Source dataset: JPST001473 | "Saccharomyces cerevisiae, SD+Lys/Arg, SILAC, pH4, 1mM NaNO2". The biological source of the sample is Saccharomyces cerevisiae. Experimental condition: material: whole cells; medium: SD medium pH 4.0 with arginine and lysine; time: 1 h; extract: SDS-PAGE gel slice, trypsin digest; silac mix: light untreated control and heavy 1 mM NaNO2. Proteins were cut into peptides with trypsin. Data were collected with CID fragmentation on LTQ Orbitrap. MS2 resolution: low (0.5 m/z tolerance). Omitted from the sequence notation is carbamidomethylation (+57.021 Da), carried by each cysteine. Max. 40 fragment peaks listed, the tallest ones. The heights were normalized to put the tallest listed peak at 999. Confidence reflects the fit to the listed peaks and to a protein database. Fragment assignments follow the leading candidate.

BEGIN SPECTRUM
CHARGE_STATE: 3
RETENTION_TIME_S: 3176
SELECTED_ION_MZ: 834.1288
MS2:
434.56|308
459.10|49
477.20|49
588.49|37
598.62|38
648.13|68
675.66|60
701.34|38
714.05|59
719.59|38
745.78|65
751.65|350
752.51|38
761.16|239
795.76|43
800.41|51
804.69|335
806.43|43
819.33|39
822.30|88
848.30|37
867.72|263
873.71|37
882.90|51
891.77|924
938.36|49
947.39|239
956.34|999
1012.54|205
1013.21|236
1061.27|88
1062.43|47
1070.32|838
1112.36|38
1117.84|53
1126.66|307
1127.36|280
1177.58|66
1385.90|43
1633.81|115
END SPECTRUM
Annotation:
| m/z | ion |
|---|---|
| 956.34 | y17++ |
| 891.77 | y16++ |
| 1070.32 | y19++ |
| 751.65 | y20+++ |
| 804.69 | y14++ |
| 434.56 | y7++ |
| 1126.66 | y20++ |
| 867.72 | y7+ |
| 947.39 | y17-H2O++ or y17-NH3++ |
| 761.16 | y13++ |
| 1012.54 | y18++ |
| 1633.81 | b15+ |
| 1061.27 | y19-H2O++ |
| 648.13 | y11++ |
| 1177.58 | b21++ |
| 675.66 | y18+++ |
| 714.05 | y19+++ |
| 1117.84 | y20-H2O++ |
| 459.10 | b4-H2O+ |
| 477.20 | b4+ |
| 806.43 | b7+ |
| 598.62 | y5+ |
| 701.34 | b6-H2O+ |
| 719.59 | b6+ |
| 848.30 | y15++ |
Call: TFIDLESSSPELKADLRPLQIK
Probability correct: 99%
Protein: Small ribosomal subunit protein eS7B (RPS7B, P48164) | Location: 23-44 | Observed mass: 2499.365 Da